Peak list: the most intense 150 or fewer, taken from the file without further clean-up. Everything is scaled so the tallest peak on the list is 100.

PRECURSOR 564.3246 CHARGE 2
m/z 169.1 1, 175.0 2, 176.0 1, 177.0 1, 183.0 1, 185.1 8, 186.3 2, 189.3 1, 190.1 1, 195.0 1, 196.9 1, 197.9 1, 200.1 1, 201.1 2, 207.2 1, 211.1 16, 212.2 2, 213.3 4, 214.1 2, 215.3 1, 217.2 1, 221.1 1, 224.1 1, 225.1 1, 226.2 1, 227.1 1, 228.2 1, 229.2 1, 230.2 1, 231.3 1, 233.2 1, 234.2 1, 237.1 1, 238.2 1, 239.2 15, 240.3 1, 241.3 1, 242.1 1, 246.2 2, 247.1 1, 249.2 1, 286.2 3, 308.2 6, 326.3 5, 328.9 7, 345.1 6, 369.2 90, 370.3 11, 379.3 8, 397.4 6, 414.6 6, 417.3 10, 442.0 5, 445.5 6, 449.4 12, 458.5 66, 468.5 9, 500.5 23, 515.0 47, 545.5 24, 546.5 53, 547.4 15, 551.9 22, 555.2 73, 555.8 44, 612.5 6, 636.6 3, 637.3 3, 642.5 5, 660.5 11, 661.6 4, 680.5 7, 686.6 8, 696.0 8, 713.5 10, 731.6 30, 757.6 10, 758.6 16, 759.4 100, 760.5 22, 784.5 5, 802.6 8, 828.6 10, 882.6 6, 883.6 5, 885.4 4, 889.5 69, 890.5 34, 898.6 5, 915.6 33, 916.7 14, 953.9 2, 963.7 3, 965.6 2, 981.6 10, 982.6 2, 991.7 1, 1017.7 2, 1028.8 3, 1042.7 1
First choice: unassigned

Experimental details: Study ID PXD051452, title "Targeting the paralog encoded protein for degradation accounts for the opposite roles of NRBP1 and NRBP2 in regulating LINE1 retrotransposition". Sampled organism(s): Homo sapiens. The sample: strain: MCF-7; material: cells; extract: immunoprecipitate, in-gel trypsin digest. Proteins were cut into peptides with trypsin. Fragment m/z values are accurate only to about 0.5.